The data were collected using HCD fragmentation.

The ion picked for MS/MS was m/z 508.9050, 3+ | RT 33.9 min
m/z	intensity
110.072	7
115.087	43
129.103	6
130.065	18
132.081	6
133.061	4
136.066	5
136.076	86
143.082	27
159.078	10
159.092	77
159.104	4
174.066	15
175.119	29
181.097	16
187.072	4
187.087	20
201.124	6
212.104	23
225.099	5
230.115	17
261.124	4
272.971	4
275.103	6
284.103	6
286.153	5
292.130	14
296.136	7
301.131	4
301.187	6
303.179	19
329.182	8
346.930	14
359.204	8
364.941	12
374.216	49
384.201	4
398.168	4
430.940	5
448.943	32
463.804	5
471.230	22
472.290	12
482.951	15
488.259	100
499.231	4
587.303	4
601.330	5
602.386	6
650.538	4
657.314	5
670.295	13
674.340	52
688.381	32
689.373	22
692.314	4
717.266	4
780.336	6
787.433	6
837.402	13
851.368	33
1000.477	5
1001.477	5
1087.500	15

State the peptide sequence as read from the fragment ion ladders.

The precursor at m/z 508.9050 with charge 3+ has a neutral mass of 1523.693 Da.

From a start of water plus a proton (19.018), the y ions read from the C-terminal end:
y1 175.119: +156.101 = R
y2 303.179: +128.060 = Q
y3 374.216: +71.037 = A
y4 488.259: +114.043 = N
y5 674.340: +186.081 = W
y6 837.402: +163.062 = Y
y8 1087.500: +250.098 = a gap that could be S + Y
Gap from the last y ion to MH+: 437.20 = a gap (residues unknown)

b ions: N-terminus first, starting mass one proton (1.007):
b2 143.082: +142.075 = maybe A + A
b? 851.368: +708.286 = a gap (residues unknown)

From b 143.082, y 1087.500 and the neutral mass: 295.13 = a gap (residues unknown)

These singly charged ions give only part of the sequence: [gap 142.075][gap 295.13][gap 250.098]YWNAQR.

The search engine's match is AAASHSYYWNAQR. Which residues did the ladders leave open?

Gap 142.075 -> AA (142.074)
Gap 295.13 -> ASH (295.128)
Gap 250.098 -> SY (250.095)
Total: 1523.691 Da calculated, 1523.693 Da from the precursor.

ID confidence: firm
Peak labels: 110.072 [imm H], 115.087 [a(2)], 136.076 [imm Y], 143.082 [b(2)], 159.078 [internal-AS], 159.092 [imm W], 175.119 [y(1)], 212.104 [internal-AAS-18], 225.099 [internal-SH], 230.115 [internal-AAS], 286.153 [y(2)-17], 296.136 [internal-ASH], 301.131 [internal-WN], 303.179 [y(2)], 374.216 [y(3)], 471.230 [y(4)-17], 488.259 [y(4)], 657.314 [y(5)-17], 670.295 [b(7)-18], 674.340 [y(5)], 837.402 [y(6)], 851.368 [b(8)], 1087.500 [y(8)]